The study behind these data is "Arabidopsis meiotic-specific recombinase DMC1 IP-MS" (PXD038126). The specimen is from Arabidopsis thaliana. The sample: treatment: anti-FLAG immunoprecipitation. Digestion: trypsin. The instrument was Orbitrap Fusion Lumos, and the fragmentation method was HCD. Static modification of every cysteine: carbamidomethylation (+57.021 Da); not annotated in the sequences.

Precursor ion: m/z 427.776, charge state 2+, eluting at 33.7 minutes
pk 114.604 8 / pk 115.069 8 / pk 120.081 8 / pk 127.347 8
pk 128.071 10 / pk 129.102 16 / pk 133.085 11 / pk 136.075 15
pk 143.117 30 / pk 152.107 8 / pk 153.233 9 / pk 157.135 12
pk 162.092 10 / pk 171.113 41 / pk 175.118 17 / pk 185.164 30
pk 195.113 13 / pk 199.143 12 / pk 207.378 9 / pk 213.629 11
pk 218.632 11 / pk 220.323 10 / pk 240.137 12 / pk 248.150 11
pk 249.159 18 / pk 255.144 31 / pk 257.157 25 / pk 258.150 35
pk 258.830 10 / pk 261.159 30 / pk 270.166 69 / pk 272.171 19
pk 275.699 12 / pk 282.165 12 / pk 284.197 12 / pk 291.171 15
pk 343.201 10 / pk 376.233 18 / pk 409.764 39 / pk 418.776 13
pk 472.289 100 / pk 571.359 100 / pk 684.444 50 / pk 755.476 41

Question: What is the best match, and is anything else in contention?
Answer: LGLVPSIR
Certainty: probable

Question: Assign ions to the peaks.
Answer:
| m/z | ion |
|---|---|
| 143.117 | a2 |
| 171.113 | b2 |
| 175.118 | y1 |
| 284.197 | b3 |
| 418.776 | precursor-H2O++ |
| 472.289 | y4 |
| 571.359 | y5 |
| 684.444 | y6 |